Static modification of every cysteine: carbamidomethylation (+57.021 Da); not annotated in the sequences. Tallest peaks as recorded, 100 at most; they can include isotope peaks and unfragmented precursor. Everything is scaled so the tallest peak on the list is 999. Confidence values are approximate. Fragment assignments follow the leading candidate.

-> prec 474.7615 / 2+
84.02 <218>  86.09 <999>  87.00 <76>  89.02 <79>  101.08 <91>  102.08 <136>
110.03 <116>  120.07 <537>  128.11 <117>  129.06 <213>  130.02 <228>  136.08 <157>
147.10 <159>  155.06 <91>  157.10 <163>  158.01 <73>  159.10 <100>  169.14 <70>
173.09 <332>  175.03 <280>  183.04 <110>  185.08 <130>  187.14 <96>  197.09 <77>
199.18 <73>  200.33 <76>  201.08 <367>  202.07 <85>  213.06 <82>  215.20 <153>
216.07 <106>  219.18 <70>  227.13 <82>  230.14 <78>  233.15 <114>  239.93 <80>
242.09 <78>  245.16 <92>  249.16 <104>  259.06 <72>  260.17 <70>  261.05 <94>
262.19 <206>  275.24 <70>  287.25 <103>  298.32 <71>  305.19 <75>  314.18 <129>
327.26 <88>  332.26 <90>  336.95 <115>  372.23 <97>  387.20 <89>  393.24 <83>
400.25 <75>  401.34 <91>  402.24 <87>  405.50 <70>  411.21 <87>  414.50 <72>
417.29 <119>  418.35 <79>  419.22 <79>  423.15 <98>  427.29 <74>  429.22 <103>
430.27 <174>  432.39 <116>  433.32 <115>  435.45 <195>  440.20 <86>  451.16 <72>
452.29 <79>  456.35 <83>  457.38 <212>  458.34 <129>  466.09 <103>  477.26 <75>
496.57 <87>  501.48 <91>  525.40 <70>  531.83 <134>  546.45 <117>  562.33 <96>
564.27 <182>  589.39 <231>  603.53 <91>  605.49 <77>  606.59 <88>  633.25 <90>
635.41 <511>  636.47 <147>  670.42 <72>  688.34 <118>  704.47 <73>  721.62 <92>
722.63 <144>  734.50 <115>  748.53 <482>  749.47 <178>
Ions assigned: 86.09 [imm. L/I], 120.07 [imm. F], 635.41 [y5], 748.53 [y6], 201.08 [b2], 173.09 [a2], 175.03 [y1], 435.45 [y3], 564.27 [y4], 749.47 [y6 isotope], 157.10 [y1-H2O], 636.47 [y5 isotope], 314.18 [b3], 417.29 [y3-H2O], 183.04 [b2-H2O], 305.19 [y2-NH3]
Likeliest peptide: AEIAELFR
Estimated confidence: moderate
Not ruled out: n/a
Observed mass: 947.508 Da

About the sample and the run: The digesting enzyme was trypsin. Acquired on Orbitrap Eclipse. Fragment masses are of low resolution, good to about 0.5 m/z.